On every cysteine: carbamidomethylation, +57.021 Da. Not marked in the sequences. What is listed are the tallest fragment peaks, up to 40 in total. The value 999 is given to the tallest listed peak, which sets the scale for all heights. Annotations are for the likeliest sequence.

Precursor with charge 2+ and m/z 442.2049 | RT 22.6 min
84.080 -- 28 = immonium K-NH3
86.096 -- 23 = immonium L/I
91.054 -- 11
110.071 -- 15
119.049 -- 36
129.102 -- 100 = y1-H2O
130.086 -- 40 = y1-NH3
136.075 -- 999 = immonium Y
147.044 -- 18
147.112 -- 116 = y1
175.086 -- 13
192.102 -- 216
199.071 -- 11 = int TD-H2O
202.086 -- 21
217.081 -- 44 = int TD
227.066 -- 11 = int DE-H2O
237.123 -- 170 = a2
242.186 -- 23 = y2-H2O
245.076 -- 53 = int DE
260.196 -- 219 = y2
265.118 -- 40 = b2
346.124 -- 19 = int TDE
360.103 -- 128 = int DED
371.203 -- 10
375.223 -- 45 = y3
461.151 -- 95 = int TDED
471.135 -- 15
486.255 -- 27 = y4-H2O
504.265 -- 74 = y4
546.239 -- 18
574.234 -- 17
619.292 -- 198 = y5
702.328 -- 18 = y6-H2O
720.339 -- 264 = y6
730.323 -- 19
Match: YTDEDLK (99%)
Formula: C38H58N8O16 | Calculated monoisotopic mass: 882.3971 Da | Precursor mass error: -2.1 ppm | Share of listed intensity explained: 87% | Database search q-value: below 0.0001 | Neutral mass: 882.395 Da | Residues whose order the peaks leave open: none

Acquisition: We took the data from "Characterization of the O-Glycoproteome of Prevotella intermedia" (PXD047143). Organism: Prevotella intermedia ATCC 25611 = DSM 20706. Sample details: strain: ATCC 25611. Protease used: trypsin. Which instrument? Orbitrap Fusion Lumos.